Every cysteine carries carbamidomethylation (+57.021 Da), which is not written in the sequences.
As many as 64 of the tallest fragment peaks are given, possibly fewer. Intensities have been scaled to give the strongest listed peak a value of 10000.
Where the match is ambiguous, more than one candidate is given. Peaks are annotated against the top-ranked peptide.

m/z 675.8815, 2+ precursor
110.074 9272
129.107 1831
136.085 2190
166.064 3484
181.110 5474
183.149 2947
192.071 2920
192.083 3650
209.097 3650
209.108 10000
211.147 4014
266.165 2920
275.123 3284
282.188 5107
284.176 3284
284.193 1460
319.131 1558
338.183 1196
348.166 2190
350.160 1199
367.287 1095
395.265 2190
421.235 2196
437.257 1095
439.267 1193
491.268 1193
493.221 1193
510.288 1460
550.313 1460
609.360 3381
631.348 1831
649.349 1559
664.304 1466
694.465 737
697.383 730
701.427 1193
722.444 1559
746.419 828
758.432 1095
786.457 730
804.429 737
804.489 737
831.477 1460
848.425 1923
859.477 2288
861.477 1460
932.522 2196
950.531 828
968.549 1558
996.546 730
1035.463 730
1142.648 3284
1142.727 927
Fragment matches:
y2 284.176
y3 421.235
y5 649.349
y8 932.522
y10 1142.648
b2 209.108
y2-H2O 266.165
y5-H2O 631.348
a2 181.110
immonium H 110.074
Interpretation: AHPLALVDLHHK
Match confidence: 90%
Not ruled out: none found
Bonds covered: 5 of 11 | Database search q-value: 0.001 | Protein match: Phosphoenolpyruvate synthase (ppsA, P56070) | Taxon: Helicobacter pylori | Measured neutral mass: 1349.748 Da | Order not shown by the fragments: A1-H2, P3-L4, A5-V7, D8-L9, H11-K12

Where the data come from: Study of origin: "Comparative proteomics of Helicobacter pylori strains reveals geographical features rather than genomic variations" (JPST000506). Sample conditions: organism: Helicobacter pylori. Digestion protease: trypsin.